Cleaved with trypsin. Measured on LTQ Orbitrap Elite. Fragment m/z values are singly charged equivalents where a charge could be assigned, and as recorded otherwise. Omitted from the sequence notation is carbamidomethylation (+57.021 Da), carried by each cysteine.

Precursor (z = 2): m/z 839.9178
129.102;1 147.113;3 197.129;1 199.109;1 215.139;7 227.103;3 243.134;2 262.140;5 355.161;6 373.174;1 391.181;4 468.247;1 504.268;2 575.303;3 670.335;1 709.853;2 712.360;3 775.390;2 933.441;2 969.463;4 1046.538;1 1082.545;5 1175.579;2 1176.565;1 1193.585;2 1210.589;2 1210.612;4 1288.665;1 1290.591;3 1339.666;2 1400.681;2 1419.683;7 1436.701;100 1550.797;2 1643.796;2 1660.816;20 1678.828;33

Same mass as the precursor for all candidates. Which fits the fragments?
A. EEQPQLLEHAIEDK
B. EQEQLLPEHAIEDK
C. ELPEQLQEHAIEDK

ELPEQLQEHAIEDK, listed as C.

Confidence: 99%
Peak annotations:
* 129.102 = y1-H2O
* 147.113 = y1
* 199.109 = internal-PE-CO
* 215.139 = a2
* 227.103 = internal-PE
* 243.134 = b2
* 262.140 = y2
* 355.161 = internal-PEQ
* 373.174 = y3-H2O
* 391.181 = y3
* 468.247 = internal-LPEQ
* 504.268 = y4
* 575.303 = y5
* 670.335 = y11(2+)
* 709.853 = y12-H2O(2+)
* 712.360 = y6
* 775.390 = y13(2+)
* 969.463 = y8
* 1082.545 = y9
* 1175.579 = b10
* 1193.585 = y10-NH3
* 1210.612 = y10
* 1288.665 = b11
* 1339.666 = y11
* 1400.681 = b12-NH3
* 1419.683 = y12-NH3
* 1436.701 = y12
* 1678.828 = parent